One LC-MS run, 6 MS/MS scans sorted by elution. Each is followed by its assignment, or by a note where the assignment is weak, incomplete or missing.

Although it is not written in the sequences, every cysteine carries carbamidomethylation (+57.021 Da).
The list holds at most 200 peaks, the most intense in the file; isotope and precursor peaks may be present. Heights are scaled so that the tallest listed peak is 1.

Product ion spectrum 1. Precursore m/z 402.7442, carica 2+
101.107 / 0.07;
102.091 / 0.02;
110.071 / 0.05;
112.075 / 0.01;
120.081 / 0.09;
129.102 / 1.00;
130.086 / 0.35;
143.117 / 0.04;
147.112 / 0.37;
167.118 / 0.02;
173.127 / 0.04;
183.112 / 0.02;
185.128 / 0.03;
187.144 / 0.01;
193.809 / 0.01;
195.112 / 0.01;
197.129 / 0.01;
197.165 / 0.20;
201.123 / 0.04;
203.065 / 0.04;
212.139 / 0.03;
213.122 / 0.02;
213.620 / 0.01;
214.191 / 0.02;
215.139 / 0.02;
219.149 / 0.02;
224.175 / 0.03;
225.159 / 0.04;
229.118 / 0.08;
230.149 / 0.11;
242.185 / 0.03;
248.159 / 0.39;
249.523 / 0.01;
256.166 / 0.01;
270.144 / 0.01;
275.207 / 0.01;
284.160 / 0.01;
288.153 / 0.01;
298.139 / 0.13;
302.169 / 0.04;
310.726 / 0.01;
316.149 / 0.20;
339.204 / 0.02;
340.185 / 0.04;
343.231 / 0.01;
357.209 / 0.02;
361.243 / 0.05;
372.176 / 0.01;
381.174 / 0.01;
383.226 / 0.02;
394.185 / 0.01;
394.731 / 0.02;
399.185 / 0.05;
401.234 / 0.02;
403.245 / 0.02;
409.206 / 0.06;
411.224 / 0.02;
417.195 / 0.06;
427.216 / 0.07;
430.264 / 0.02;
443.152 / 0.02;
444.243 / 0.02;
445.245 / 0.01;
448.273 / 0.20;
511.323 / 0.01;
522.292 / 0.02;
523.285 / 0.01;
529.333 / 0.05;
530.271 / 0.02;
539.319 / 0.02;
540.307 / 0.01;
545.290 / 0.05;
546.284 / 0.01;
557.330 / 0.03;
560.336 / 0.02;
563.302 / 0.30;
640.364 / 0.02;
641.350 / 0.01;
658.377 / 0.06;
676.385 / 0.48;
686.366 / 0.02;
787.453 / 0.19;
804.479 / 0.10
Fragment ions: 147.11 -> y1 | 248.16 -> y2 | 361.24 -> y3 | 448.27 -> y4 | 563.30 -> y5 | 676.39 -> y6 | 242.19 -> b2 | 357.21 -> b3 | 444.24 -> b4 | 557.33 -> b5 | 658.38 -> b6 | 129.10 -> y1-H2O | 130.09 -> y1-NH3 | 230.15 -> y2-H2O | 343.23 -> y3-H2O | 430.26 -> y4-H2O | 545.29 -> y5-H2O | 224.18 -> b2-H2O | 225.16 -> b2-NH3 | 339.20 -> b3-H2O | 340.19 -> b3-NH3 | 427.22 -> b4-NH3 | 213.62 -> b4-H2O²⁺ | 539.32 -> b5-H2O | 640.36 -> b6-H2O | 641.35 -> b6-NH3 | 101.11 -> a1 | 214.19 -> a2 | 529.33 -> a5 | 804.48 -> precursor | 173.13 -> int(SL-CO) | 183.11 -> int(SL-H2O) | 187.14 -> int(LT-CO) | 197.13 -> int(LT-H2O) | 201.12 -> int(SL) | 203.07 -> int(DS) | 215.14 -> int(LT) | 229.12 -> int(LD) | 284.16 -> int(SLT-H2O) | 298.14 -> int(LDS-H2O) | 302.17 -> int(SLT) | 316.15 -> int(LDS) | 417.20 -> int(DSLT) | 445.25 -> b4 iso1
Proposed sequence: KLDSLTK - almost certain, 99%

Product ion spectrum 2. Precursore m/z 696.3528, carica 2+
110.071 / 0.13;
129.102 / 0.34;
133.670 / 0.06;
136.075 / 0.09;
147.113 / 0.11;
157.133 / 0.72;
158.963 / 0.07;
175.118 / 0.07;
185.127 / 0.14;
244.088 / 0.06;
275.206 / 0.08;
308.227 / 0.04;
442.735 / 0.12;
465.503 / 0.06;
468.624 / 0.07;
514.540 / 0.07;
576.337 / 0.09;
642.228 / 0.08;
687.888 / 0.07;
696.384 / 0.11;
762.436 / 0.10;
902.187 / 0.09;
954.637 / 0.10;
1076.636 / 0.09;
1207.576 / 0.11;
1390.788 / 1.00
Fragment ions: 147.11 -> y1 | 275.21 -> y2 | 576.34 -> y5 | 762.44 -> y7 | 1207.58 -> y12 | 185.13 -> b2 | 129.10 -> y1-H2O | 157.13 -> a2
Proposed sequence: AIGDSDASVSDVKK - highly likely, 90%

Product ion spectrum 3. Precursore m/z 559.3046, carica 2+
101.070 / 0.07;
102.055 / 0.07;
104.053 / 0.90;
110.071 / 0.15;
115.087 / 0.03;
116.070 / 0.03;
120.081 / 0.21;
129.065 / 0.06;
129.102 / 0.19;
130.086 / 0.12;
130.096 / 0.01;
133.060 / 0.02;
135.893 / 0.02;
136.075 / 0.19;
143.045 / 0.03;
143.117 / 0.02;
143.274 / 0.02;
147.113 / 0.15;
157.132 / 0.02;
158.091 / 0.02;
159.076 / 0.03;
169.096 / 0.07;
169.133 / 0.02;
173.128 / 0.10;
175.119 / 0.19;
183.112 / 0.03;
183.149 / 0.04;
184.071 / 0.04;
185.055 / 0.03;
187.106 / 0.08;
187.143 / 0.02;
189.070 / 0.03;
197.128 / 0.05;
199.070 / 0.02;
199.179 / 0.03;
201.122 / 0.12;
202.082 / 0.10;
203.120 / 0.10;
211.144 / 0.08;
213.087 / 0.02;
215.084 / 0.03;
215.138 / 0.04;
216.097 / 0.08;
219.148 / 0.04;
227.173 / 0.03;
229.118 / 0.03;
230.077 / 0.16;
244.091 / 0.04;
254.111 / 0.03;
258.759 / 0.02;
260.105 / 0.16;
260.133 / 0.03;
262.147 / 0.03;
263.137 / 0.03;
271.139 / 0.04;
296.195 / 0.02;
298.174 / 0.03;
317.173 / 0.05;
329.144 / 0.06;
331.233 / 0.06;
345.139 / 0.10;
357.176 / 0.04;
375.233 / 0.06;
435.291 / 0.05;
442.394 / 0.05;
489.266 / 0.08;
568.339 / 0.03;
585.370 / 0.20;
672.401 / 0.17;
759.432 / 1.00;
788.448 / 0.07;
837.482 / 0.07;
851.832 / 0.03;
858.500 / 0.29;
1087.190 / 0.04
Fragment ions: 175.12 -> y1 | 262.15 -> y2 | 375.23 -> y3 | 585.37 -> y5 | 672.40 -> y6 | 759.43 -> y7 | 858.50 -> y8 | 129.07 -> b2 | 260.11 -> b3 | 158.09 -> y1-NH3 | 568.34 -> y5-NH3 | 101.07 -> a2 | 169.10 -> int(VS-H2O) | 173.13 -> int(IS-CO) | 183.11 -> int(IS-H2O) | 183.15 -> int(PL-CO) | 187.11 -> int(VS) | 189.07 -> int(GM) | 199.18 -> int(LI-CO) | 201.12 -> int(IS) | 211.14 -> int(PL) | 227.17 -> int(LI) | 298.17 -> int(SPL) | 104.05 -> imm. M
Proposed sequence: AGMVSSPLISR - almost certain, 99%

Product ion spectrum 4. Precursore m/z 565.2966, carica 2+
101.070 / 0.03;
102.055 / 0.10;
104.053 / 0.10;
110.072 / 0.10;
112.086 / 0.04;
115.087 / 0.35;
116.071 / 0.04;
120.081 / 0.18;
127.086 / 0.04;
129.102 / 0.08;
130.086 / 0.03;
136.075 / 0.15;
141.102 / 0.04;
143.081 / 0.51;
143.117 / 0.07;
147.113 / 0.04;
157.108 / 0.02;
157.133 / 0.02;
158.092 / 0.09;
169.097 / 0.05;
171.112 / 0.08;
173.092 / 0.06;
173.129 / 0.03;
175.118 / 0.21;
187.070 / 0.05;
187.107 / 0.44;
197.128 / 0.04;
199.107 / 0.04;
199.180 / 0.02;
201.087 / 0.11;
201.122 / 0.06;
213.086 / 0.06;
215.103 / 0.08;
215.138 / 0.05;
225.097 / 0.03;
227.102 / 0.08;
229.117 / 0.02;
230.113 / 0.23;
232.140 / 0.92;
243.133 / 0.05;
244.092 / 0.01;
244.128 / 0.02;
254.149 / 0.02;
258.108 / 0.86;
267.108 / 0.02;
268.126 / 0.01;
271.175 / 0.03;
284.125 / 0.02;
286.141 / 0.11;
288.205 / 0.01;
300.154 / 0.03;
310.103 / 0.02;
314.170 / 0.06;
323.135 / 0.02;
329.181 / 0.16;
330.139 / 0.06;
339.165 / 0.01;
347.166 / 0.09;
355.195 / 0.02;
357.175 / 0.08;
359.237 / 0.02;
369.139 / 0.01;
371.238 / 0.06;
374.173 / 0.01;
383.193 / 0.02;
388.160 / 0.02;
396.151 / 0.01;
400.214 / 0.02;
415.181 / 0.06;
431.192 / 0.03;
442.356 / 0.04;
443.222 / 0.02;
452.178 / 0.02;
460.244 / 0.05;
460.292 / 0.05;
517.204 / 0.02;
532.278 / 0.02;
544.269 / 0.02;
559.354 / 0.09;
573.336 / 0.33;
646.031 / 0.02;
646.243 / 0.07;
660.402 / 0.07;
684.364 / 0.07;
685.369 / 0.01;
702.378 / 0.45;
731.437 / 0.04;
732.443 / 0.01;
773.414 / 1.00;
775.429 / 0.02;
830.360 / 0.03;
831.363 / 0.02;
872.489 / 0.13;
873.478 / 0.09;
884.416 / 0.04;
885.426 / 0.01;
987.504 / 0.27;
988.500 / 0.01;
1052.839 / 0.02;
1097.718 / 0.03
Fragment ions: 175.12 -> y1 | 232.14 -> y2 | 347.17 -> y3 | 573.34 -> y5 | 702.38 -> y6 | 773.41 -> y7 | 872.49 -> y8 | 987.50 -> y9 | 143.08 -> b2 | 258.11 -> b3 | 357.18 -> b4 | 157.11 -> y1-H2O | 158.09 -> y1-NH3 | 330.14 -> y3-NH3 | 443.22 -> y4-NH3 | 684.36 -> y6-H2O | 339.17 -> b4-H2O | 115.09 -> a2 | 230.11 -> a3 | 329.18 -> a4 | 143.12 -> int(VA-CO) | 171.11 -> int(VA) | 173.09 -> int(AE-CO) | 187.07 -> int(AD) | 187.11 -> int(DV-CO) | 201.09 -> int(AE) | 201.12 -> int(ID-CO) | 215.10 -> int(DV) | 215.14 -> int(EI-CO) | 229.12 -> int(ID) | 243.13 -> int(EI) | 286.14 -> int(ADV) | 300.15 -> int(VAE) | 314.17 -> int(AEI) | 415.18 -> int(DVAE) | 102.06 -> imm. E | 112.09 -> imm. R-NH3 | 685.37 -> y6-H2O iso1 | 988.50 -> y9 iso1
Proposed sequence: AADVAEIIDGR - almost certain, 99%

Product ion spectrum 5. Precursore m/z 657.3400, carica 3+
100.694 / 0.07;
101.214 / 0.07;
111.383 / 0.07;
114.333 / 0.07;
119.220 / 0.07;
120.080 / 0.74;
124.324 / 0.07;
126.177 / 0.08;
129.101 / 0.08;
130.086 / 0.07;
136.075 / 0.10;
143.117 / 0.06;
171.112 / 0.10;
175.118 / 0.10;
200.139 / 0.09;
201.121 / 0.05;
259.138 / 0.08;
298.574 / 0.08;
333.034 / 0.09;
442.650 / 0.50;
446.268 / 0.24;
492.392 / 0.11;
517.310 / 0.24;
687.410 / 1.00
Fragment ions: 175.12 -> y1 | 446.27 -> y4 | 517.31 -> y5 | 687.41 -> y7 | 171.11 -> b2 | 259.14 -> y2-NH3 | 143.12 -> a2 | 201.12 -> int(VT) | 120.08 -> imm. F | 136.08 -> imm. Y
Proposed sequence: IGADYMEVGSFIGLAAVTR - highly likely, 90%

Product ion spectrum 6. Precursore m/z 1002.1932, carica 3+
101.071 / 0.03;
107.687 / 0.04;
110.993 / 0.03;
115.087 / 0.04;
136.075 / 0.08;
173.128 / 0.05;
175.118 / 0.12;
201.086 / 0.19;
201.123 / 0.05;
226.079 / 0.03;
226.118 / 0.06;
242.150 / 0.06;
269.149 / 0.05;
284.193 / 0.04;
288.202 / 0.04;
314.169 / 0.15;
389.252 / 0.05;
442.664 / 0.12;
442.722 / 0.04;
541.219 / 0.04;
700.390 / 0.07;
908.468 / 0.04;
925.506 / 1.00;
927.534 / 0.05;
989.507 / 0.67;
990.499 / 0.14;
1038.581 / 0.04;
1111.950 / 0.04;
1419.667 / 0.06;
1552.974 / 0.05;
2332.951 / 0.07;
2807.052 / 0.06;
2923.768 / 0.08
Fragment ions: 175.12 -> y1 | 288.20 -> y2 | 389.25 -> y3 | 989.51 -> y8 | 201.09 -> b2 | 314.17 -> b3 | 925.51 -> y8-CH4SO | 101.07 -> imm. Q | 136.08 -> imm. Y
Proposed sequence: AELLGLGQSLIYSIQDSNIPQM[Oxidation]EVTLR - about even, 60% or none of these - about even, 40%

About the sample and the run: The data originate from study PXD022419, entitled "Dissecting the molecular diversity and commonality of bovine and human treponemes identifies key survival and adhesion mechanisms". Recorded for this sample: material: cell pellet. Cleaved with trypsin. Acquisition was done on Q Exactive.